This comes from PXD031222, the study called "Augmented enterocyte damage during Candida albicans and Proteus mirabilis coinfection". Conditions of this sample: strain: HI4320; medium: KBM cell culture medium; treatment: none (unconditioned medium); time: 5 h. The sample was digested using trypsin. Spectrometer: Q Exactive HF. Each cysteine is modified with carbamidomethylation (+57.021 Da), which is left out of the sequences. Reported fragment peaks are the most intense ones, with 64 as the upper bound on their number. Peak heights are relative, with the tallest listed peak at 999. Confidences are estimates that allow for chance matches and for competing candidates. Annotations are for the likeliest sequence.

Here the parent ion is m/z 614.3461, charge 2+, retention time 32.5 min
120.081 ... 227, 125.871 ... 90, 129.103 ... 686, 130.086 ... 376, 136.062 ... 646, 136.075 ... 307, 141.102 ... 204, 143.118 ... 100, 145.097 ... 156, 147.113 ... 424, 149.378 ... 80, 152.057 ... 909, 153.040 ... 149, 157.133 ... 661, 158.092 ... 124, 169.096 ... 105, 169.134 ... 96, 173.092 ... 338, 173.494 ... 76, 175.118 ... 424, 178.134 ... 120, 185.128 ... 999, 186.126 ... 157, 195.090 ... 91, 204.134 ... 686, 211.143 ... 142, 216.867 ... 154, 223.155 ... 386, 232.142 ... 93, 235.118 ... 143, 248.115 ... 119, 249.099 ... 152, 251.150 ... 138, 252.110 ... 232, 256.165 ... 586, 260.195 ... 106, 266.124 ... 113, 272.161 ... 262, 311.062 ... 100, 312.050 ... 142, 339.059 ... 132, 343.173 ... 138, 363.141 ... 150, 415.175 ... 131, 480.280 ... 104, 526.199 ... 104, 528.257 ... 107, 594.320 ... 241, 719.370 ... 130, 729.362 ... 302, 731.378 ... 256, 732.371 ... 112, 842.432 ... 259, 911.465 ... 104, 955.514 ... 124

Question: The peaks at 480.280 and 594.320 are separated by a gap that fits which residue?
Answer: Gap 114.040: asparagine (N), residue mass 114.043.

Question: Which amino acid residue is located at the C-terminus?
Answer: Lysine, K.

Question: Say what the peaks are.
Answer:
m/z 147.113: y1
m/z 204.134: y2
m/z 480.280: y4
m/z 594.320: y5
m/z 731.378: y6
m/z 185.128: b2
m/z 256.165: b3
m/z 911.465: b8
m/z 129.103: y1-H2O
m/z 130.086: y1-NH3
m/z 157.133: a2
m/z 528.257: internal-HNYI
m/z 136.075: imm(Y)

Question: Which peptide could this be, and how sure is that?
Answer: LAAIQHNYIGK (very strong, 99%)

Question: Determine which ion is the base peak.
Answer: The peak at m/z 185.128 is assigned to b2, which represents the first 2 residues (LA), charge 1+.

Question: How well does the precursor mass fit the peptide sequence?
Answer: Calculated m/z 614.3459 implies an error of +0.4 ppm.

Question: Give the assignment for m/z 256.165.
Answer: The peak at m/z 256.165 comes from b3, that is, the first 3 residues (LAA), charge 1+.